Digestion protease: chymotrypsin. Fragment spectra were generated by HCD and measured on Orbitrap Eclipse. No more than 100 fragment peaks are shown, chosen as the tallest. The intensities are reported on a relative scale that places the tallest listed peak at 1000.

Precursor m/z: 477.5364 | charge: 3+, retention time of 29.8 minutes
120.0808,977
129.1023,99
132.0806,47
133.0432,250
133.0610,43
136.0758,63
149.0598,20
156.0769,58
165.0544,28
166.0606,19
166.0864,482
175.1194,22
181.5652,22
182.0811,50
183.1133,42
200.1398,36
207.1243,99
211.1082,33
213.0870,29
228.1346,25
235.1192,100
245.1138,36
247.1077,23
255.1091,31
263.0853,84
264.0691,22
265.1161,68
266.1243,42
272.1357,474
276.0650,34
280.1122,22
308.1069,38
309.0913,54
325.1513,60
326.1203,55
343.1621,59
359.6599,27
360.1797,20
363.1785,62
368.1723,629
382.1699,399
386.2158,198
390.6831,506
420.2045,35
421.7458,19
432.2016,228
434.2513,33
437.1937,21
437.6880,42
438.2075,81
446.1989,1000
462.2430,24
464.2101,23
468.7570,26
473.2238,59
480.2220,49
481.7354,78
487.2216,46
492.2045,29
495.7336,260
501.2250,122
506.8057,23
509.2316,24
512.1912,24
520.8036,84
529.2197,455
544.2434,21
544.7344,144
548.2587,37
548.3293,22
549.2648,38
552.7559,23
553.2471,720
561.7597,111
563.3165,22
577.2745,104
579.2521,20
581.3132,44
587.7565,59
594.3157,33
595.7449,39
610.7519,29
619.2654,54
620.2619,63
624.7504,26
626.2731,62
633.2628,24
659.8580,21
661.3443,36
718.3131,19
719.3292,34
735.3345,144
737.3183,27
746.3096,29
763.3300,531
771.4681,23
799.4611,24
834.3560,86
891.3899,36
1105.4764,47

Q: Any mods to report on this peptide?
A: Yes. To be listed: carbamidomethylation on C4 and carbamidomethylation on C10.

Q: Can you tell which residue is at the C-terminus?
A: Phenylalanine (F).

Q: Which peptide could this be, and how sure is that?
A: RDPC[+57.0215]PHQVDC[+57.0215]F
Confidence: 99%

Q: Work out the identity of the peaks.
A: 120.0808 = Imm-F | 133.0432 = Imm-C(cam) | 166.0864 = y1 | 200.1398 = QV-CO internal | 207.1243 = PH-CO internal | 213.0870 = DP internal | 228.1346 = QV internal | 235.1192 = PH internal | 255.1091 = b2-NH3 | 265.1161 = b4^2 | 266.1243 = HQ internal | 272.1357 = b2 | 276.0650 = DC[+57.0215] internal | 308.1069 = y2-H2O | 326.1203 = y2 | 343.1621 = QVD internal | 363.1785 = PHQ internal | 382.1699 = b6^2 | 437.1937 = b7-H2O^2 | 437.6880 = b7-NH3^2 | 446.1989 = b7^2 | 480.2220 = HQVD internal | 487.2216 = b8-NH3^2 | 492.2045 = PC[+57.0215]PH internal | 495.7336 = b8^2 | 501.2250 = a4 | 512.1912 = b4-NH3 | 529.2197 = b4 | 544.2434 = b9-H2O^2 | 544.7344 = b9-NH3^2 | 553.2471 = b9^2 | 577.2745 = PHQVD internal | 620.2619 = PC[+57.0215]PHQ internal | 624.7504 = b10-NH3^2 | 626.2731 = b5 | 633.2628 = b10^2 | 719.3292 = PC[+57.0215]PHQV internal | 735.3345 = a6 | 746.3096 = b6-NH3 | 763.3300 = b6 | 891.3899 = b7 | 1105.4764 = b9